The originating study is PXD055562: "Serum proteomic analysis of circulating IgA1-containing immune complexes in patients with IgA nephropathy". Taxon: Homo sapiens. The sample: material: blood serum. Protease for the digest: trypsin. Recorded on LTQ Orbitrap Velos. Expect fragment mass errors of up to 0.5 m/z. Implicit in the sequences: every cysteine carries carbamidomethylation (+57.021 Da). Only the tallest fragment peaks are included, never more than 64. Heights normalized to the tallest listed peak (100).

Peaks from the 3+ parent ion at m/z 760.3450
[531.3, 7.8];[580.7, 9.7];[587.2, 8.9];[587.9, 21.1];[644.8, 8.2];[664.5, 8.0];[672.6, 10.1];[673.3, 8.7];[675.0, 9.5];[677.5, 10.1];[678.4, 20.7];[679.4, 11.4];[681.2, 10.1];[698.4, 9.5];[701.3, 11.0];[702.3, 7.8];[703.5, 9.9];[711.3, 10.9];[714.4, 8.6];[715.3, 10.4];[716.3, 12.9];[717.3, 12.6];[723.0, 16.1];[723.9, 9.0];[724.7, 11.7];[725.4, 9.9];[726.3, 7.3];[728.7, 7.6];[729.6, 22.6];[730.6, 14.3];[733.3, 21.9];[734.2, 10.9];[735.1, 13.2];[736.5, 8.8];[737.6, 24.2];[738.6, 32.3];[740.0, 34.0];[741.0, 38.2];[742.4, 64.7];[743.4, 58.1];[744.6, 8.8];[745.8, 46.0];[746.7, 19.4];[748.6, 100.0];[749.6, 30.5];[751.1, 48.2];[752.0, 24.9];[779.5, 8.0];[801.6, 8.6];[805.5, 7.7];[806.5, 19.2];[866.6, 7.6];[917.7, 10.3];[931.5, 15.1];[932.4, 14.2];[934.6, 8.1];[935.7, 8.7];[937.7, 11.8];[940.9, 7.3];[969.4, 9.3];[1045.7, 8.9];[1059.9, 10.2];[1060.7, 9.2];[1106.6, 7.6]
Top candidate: DM(ox)HQGSELSRMGVSEASTGQR, 85%
Formula: C88H147N31O36S2; Calculated monoisotopic mass: 2278.0066 Da; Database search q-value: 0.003; Source protein: Oxysterol-binding protein-related protein 7 (OSBPL7, Q9BZF2); Residues: 330-350; Taxon: Homo sapiens; Order not shown by the fragments: D1-H3, Q4-E7, L8-M11, E15-A16, S17-R21
Peaks accounted for:
[531.3, 7.8] y5-17;[580.7, 9.7] n/a;[587.2, 8.9] n/a;[587.9, 21.1] n/a;[644.8, 8.2] b11(2+);[664.5, 8.0] b12-18(2+);[672.6, 10.1] n/a;[673.3, 8.7] b12(2+) or y19(3+);[675.0, 9.5] n/a;[677.5, 10.1] n/a;[678.4, 20.7] n/a;[679.4, 11.4] n/a;[681.2, 10.1] n/a;[698.4, 9.5] n/a;[701.3, 11.0] n/a;[702.3, 7.8] n/a;[703.5, 9.9] n/a;[711.3, 10.9] n/a;[714.4, 8.6] n/a;[715.3, 10.4] n/a;[716.3, 12.9] n/a;[717.3, 12.6] n/a;[723.0, 16.1] b13(2+);[723.9, 9.0] n/a;[724.7, 11.7] n/a;[725.4, 9.9] n/a;[726.3, 7.3] n/a;[728.7, 7.6] n/a;[729.6, 22.6] n/a;[730.6, 14.3] n/a;[733.3, 21.9] n/a;[734.2, 10.9] n/a;[735.1, 13.2] n/a;[736.5, 8.8] n/a;[737.6, 24.2] n/a;[738.6, 32.3] n/a;[740.0, 34.0] y14(2+);[741.0, 38.2] n/a;[742.4, 64.7] n/a;[743.4, 58.1] n/a;[744.6, 8.8] n/a;[745.8, 46.0] n/a;[746.7, 19.4] n/a;[748.6, 100.0] y7;[749.6, 30.5] y7 isotope;[751.1, 48.2] n/a;[752.0, 24.9] n/a;[779.5, 8.0] n/a;[801.6, 8.6] n/a;[805.5, 7.7] n/a;[806.5, 19.2] n/a;[866.6, 7.6] b16(2+);[917.7, 10.3] n/a;[931.5, 15.1] n/a;[932.4, 14.2] n/a;[934.6, 8.1] y9;[935.7, 8.7] n/a;[937.7, 11.8] n/a;[940.9, 7.3] y18(2+);[969.4, 9.3] n/a;[1045.7, 8.9] n/a;[1059.9, 10.2] n/a;[1060.7, 9.2] n/a;[1106.6, 7.6] n/a